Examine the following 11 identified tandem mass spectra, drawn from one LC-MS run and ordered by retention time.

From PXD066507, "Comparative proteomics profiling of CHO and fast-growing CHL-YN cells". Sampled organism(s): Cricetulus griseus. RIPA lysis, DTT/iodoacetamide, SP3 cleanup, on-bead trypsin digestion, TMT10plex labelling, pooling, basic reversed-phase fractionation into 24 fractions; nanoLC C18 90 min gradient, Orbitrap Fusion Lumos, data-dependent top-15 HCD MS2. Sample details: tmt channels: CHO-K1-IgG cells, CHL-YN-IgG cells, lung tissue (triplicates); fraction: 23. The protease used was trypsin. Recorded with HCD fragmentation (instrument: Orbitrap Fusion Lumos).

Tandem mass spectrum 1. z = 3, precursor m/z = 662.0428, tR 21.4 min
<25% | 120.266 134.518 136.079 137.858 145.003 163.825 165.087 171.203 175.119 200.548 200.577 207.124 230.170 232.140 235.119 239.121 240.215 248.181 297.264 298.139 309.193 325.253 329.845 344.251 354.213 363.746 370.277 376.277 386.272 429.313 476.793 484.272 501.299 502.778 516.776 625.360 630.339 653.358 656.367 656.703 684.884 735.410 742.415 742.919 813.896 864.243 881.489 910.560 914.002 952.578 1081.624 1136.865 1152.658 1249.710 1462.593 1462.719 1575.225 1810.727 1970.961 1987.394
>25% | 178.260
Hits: {"[+229.1629]-RDPHPAEPEK[+229.1629]PPR": "99%"}
Share of listed intensity explained: 42%; Neutral mass: 1983.107 Da
Peaks accounted for:
175.119 y1
230.170 tag ion
298.139 int(PAE)
363.746 y4^2
386.272 b1
476.793 y6^2
484.272 b2-NH3
501.299 b2
516.776 b7^2
625.360 y9^2
656.367 precursor-NH3^3
656.703 precursor-NH3^3 M+1
684.884 y10-H2O^2
735.410 b4
742.415 y11^2
742.919 y11^2 M+1
881.489 int(PAEPEK[+229.1629])
952.578 y6
1081.624 y7
1152.658 y8
1249.710 y9

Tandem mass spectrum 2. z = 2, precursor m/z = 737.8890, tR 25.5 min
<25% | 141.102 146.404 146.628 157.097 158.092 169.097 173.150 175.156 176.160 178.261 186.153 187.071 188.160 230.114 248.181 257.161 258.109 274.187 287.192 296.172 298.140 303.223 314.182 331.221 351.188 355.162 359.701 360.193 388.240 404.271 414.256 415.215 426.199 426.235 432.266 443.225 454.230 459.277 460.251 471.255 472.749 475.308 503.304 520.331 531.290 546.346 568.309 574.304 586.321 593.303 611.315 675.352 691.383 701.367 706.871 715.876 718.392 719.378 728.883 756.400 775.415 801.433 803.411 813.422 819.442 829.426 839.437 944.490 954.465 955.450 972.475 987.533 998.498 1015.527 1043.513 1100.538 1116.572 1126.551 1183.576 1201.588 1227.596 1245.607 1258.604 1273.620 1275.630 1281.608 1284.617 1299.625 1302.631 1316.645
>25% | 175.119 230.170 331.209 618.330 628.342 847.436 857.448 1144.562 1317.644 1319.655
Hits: {"[+229.1629]-TTADTQPAEGVR": "99%"}
Share of listed intensity explained: 66%; Neutral mass: 1473.763 Da
Peaks accounted for:
141.102 int(PA-CO)
157.097 int(GV)
158.092 y1-NH3
169.097 int(PA)
175.119 y1
187.071 int(AD)
230.114 int(TQ)
230.170 tag ion
257.161 y2-NH3
258.109 int(AEG)
274.187 y2
298.140 int(PAE)
303.223 a1
314.182 y3-NH3
331.209 y3
331.221 b1
355.162 int(PAEG)
404.271 a2
414.256 b2-H2O
426.199 int(QPAE)
432.266 b2
443.225 y4-NH3
454.230 int(PAEGV)
460.251 y4
475.308 a3
503.304 b3
531.290 y5
611.315 y6-NH3
618.330 b4
628.342 y6
691.383 a5
701.367 b5-H2O
719.378 b5
728.883 precursor-H2O^2
756.400 y7
819.442 a6
829.426 b6-H2O
839.437 y8-H2O
847.436 b6
857.448 y8
944.490 b7
954.465 y9-H2O
955.450 y9-NH3
972.475 y9
987.533 a8
998.498 b8-NH3
1015.527 b8
1043.513 y10
1116.572 a9
1126.551 b9-H2O
1144.562 b9
1183.576 b10-H2O
1201.588 b10

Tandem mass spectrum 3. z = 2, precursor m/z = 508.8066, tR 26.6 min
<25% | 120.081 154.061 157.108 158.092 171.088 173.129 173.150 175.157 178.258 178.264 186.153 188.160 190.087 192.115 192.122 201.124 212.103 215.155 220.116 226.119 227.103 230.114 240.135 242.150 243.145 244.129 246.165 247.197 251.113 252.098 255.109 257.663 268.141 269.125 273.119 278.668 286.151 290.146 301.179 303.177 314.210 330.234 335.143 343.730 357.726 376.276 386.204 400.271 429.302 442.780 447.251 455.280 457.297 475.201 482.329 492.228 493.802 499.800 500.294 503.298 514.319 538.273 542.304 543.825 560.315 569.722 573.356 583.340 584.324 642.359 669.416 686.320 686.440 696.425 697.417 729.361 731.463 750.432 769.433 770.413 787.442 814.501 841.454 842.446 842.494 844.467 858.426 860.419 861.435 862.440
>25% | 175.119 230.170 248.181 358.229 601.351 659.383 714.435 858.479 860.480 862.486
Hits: {"[+229.1629]-QVGSIQR": "99%"}
Share of listed intensity explained: 54%; Neutral mass: 1015.599 Da
Peaks accounted for:
157.108 y1-H2O
158.092 y1-NH3
173.129 int(SI-CO)
175.119 y1
201.124 int(SI)
226.119 int(VGS-H2O)
230.170 tag ion
242.150 int(IQ)
243.145 y4-H2O^2
244.129 int(VGS)
286.151 y2-NH3
303.177 y2
330.234 a1
358.229 b1
386.204 int(GSIQ)
429.302 a2
457.297 b2
499.800 precursor-H2O^2
500.294 precursor-NH3^2
503.298 y4
514.319 b3
542.304 y5-H2O
560.315 y5
573.356 a4
583.340 b4-H2O
584.324 b4-NH3
601.351 b4
642.359 y6-NH3
659.383 y6
686.440 a5
696.425 b5-H2O
714.435 b5
814.501 a6
842.494 b6

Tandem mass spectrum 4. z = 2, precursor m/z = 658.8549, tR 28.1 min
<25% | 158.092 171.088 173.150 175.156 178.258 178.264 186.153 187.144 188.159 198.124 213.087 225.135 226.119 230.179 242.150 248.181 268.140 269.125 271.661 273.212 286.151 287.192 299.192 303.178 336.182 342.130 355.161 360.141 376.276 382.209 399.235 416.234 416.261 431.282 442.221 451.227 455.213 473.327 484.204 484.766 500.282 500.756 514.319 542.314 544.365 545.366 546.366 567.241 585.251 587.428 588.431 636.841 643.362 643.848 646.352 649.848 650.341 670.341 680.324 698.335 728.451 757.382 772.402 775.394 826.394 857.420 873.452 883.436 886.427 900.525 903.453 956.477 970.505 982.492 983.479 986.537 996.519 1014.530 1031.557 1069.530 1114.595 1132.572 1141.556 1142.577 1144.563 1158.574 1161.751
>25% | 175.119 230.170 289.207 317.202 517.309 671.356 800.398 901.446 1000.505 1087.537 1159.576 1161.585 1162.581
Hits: {"[+229.1629]-SPQEETLQR": "99%"}
Share of listed intensity explained: 62%; Protein match: Rho guanine nucleotide exchange factor 2 (Arhgef2, G3HGA3); Taxon: Cricetulus griseus; Neutral mass: 1315.695 Da
Peaks accounted for:
158.092 y1-NH3
175.119 y1
198.124 int(PQ-CO)
226.119 int(PQ)
230.170 tag ion
242.150 int(LQ)
286.151 y2-NH3
289.207 a1
303.178 y2
317.202 b1
342.130 int(EET-H2O)
355.161 int(PQE)
360.141 int(EET)
399.235 y3-NH3
416.261 y3
484.204 int(PQEE)
500.282 y4-NH3
500.756 y8^2
514.319 a3
517.309 y4
542.314 b3
585.251 int(PQEET)
643.362 a4
646.352 y5
649.848 precursor-H2O^2
650.341 precursor-NH3^2
671.356 b4
698.335 int(PQEETL)
757.382 y6-H2O
772.402 a5
775.394 y6
800.398 b5
873.452 a6
883.436 b6-H2O
886.427 y7-NH3
901.446 b6
903.453 y7
982.492 y8-H2O
983.479 y8-NH3
986.537 a7
996.519 b7-H2O
1000.505 y8
1014.530 b7

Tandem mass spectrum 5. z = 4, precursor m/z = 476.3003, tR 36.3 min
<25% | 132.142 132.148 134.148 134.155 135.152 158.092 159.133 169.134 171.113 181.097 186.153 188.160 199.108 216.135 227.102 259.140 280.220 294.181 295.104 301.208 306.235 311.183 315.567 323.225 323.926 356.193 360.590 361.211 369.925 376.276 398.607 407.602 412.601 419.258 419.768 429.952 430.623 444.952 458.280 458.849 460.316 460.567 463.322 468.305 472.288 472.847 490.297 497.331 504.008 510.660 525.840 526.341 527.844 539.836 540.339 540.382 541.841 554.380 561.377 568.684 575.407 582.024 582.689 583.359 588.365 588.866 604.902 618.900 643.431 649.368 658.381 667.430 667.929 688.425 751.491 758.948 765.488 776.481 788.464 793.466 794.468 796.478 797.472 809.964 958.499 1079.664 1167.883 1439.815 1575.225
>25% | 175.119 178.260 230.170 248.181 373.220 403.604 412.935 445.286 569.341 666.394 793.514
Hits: {"[+229.1629]-K[+229.1629]K[+229.1629]YEPPVPTR": "99%"}
Share of listed intensity explained: 42%; Protein match: 26S proteasome regulatory subunit 4 (Psmc1, A0A3L7HI87); Taxon: Cricetulus griseus; Neutral mass: 1901.172 Da
Peaks accounted for:
158.092 y1-NH3
175.119 y1
230.170 tag ion
259.140 y2-NH3
294.181 int(PPV)
315.567 b2^3
356.193 y3-NH3
369.925 b3^3
373.220 y3
412.935 b4^3
445.286 b5^3
472.288 y4
472.847 b2^2
510.660 b7^3
554.380 b3^2
569.341 y5
618.900 b4^2
649.368 y6-NH3
658.381 y9^2
666.394 y6
667.430 b5^2
667.929 b5^2 M+1
765.488 b7^2
958.499 y8

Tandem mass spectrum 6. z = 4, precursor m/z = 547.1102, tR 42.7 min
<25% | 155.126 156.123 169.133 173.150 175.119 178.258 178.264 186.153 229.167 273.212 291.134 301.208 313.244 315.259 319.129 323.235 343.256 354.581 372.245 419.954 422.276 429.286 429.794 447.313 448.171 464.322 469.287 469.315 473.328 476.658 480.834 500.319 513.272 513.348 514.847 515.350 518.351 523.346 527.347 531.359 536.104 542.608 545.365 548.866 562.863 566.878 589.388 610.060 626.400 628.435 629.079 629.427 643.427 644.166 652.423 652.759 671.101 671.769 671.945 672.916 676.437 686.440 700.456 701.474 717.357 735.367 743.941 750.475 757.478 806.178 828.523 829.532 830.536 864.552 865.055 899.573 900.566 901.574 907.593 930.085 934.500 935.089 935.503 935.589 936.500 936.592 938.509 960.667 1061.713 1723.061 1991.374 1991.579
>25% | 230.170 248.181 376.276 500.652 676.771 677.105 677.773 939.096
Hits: {"[+229.1629]-AAGK[+229.1629]GPLATGGIK[+229.1629]K[+229.1629]": "90%"}
Share of listed intensity explained: 20%; Neutral mass: 2184.412 Da
Peaks accounted for:
230.170 tag ion
273.212 a1
301.208 b1
372.245 b2
376.276 y1
422.276 b5^2
480.834 y5^2
527.347 b7^2
531.359 y6^2
542.608 precursor-H2O^4
562.863 b8^2
566.878 y7^2
629.079 y13^3
671.945 y9^2
700.456 y10^2
907.593 y12^2
960.667 y5
1061.713 y6

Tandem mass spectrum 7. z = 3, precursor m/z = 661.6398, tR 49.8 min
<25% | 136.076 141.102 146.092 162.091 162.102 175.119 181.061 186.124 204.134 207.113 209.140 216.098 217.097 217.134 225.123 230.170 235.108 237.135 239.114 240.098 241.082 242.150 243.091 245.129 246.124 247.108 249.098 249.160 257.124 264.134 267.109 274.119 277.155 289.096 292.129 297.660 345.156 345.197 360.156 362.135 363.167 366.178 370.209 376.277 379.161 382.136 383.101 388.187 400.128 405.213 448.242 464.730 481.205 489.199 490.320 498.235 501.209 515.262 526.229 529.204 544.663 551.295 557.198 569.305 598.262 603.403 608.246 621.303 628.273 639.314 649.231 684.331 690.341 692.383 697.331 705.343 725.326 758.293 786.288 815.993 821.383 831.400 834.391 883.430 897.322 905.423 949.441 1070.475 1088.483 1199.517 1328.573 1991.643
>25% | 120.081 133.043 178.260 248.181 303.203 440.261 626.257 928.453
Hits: {"[+229.1629]-AM[+15.9949]EQEAEQMGSELER": "90%"}
Share of listed intensity explained: 7%; Neutral mass: 1981.898 Da
Peaks accounted for:
175.119 y1
230.170 tag ion
448.242 b2
690.341 y6
705.343 b4
821.383 y7
834.391 b5
905.423 b6
949.441 y8

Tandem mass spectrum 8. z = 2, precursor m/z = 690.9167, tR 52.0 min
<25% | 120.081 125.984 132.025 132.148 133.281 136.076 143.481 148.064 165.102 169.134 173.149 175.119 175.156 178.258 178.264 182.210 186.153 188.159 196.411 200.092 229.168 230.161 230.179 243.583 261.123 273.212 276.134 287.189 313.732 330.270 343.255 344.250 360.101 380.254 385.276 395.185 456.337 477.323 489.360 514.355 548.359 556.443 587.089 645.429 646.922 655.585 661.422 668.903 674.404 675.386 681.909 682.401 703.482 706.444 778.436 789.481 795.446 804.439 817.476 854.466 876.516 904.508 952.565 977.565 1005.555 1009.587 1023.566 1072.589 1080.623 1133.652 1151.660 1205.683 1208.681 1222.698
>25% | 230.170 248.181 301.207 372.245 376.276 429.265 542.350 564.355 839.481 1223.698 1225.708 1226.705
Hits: {"[+229.1629]-AAGIFQSTK[+229.1629]": "99%"}
Share of listed intensity explained: 62%; Protein match: Cytochrome c oxidase subunit 6C (LOC103161269, A0A8C2LBE9); Taxon: Cricetulus griseus; Neutral mass: 1379.819 Da
Peaks accounted for:
120.081 immonium F
230.170 tag ion
273.212 a1
276.134 int(FQ)
301.207 b1
344.250 a2
372.245 b2
376.276 y1
429.265 b3
477.323 y2
514.355 a4
542.350 b4
564.355 y3
674.404 y4-H2O
675.386 y4-NH3
681.909 precursor-H2O^2
682.401 precursor-NH3^2
789.481 a6
817.476 b6
839.481 y5
876.516 a7
904.508 b7
952.565 y6
977.565 a8
1005.555 b8
1009.587 y7
1080.623 y8

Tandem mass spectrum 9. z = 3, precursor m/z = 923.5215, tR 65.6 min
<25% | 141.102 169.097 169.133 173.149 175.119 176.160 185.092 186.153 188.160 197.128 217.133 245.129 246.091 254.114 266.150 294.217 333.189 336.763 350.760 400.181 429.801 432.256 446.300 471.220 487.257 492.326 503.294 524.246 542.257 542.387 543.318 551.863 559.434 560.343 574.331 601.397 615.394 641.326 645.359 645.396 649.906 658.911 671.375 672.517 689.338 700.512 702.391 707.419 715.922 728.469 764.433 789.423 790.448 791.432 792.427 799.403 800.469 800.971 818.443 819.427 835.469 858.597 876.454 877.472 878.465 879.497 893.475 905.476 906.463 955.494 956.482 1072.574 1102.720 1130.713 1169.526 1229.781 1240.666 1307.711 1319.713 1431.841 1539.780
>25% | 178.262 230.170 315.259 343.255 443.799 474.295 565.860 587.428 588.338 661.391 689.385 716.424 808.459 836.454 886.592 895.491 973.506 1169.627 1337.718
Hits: {"[+229.1629]-K[+229.1629]LWPFVSDPAPVPSSQAAVSAR": "99%"}
Share of listed intensity explained: 42%; Protein match: Syntaxin-binding protein 2 isoform X3 (Stxbp2, A0A9J7JQY6); Taxon: Cricetulus griseus; Neutral mass: 2767.543 Da
Peaks accounted for:
175.119 y1
230.170 tag ion
266.150 int(PAP)
294.217 b1^2
333.189 y3
350.760 b2^2
400.181 int(PSSQ)
432.256 y4
443.799 b3^2
471.220 int(PSSQA)
487.257 y10^2
492.326 b4^2
503.294 y5
542.257 int(PSSQAA)
559.434 a1
565.860 b5^2
574.331 y6
587.428 b1
615.394 b6^2
649.906 b7-H2O^2
658.911 b7^2
672.517 a2
700.512 b2
702.391 y7
707.419 b8-H2O^2
716.424 b8^2
789.423 y8
800.469 b10^2
800.971 b10^2 M+1
858.597 a3
876.454 y9
886.592 b3
955.494 y10-H2O
956.482 y10-NH3
973.506 y10
1072.574 y11
1102.720 a5
1130.713 b5
1169.627 y12
1229.781 b6
1240.666 y13
1319.713 y14-H2O
1337.718 y14
1431.841 b8
1539.780 y16

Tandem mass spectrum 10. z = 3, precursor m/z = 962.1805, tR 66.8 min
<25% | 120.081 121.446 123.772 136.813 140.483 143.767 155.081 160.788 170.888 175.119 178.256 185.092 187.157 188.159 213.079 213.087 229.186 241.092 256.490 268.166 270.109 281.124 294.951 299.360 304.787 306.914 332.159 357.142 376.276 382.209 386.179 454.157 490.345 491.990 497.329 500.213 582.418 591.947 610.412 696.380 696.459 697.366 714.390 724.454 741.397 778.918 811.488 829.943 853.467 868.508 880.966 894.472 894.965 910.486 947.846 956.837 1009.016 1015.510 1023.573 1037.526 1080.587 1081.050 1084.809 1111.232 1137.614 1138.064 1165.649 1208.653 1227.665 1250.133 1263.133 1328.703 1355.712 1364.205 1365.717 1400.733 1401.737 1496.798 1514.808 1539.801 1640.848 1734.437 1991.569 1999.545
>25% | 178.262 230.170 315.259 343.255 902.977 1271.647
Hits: {"[+229.1629]-LPGINSGPDFTPSFANLGRPTLNNR": "90%"}
Share of listed intensity explained: 67%; Neutral mass: 2883.520 Da
Peaks accounted for:
120.081 immonium F
155.081 int(PG)
175.119 y1
185.092 int(PS)
213.087 int(PD)
230.170 tag ion
268.166 int(PGI)
270.109 int(GPD)
315.259 a1
332.159 int(PSF)
343.255 b1
357.142 int(SGPD)
382.209 int(PGIN)
386.179 y3-NH3
497.329 b3
582.418 a4
610.412 b4
696.380 y6-H2O
696.459 a5
697.366 y6-NH3
714.390 y6
724.454 b5
778.918 y14^2
811.488 b6
853.467 y7-NH3
868.508 b7
902.977 y16^2
910.486 y8-NH3
1009.016 y18^2
1023.573 y9-NH3
1037.526 y19^2
1080.587 b9
1081.050 y20^2
1137.614 y10-NH3
1138.064 y21^2
1208.653 y11-NH3
1227.665 b10
1263.133 y24-NH3^2
1271.647 y24^2
1328.703 b11
1355.712 b24^2
1539.801 y14-NH3
1640.848 y15-NH3

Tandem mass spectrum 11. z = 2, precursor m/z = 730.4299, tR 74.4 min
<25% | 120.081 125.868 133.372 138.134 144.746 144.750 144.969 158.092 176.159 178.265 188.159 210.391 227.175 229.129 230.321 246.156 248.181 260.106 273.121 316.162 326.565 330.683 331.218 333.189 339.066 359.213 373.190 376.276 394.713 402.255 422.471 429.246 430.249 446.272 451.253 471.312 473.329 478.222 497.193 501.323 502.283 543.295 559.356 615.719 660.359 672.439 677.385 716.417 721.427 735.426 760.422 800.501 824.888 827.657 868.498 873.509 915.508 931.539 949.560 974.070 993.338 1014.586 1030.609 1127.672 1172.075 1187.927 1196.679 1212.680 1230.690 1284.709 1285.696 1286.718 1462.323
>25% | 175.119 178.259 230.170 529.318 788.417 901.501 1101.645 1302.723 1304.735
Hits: {"[+229.1629]-EAVMQLLLSAR": "99%"}
Share of listed intensity explained: 55%; Neutral mass: 1458.845 Da
Peaks accounted for:
158.092 y1-NH3
175.119 y1
227.175 int(LL)
229.129 y2-NH3
230.170 tag ion
246.156 y2
260.106 int(MQ)
316.162 y3-NH3
331.218 a1
333.189 y3
359.213 b1
373.190 int(MQL)
402.255 a2
429.246 y4-NH3
430.249 b2
446.272 y4
501.323 a3
529.318 b3
559.356 y5
660.359 b4
672.439 y6
721.427 precursor-H2O^2
760.422 a5
788.417 b5
800.501 y7
873.509 a6
901.501 b6
931.539 y8
1014.586 b7
1030.609 y9
1101.645 y10
1127.672 b8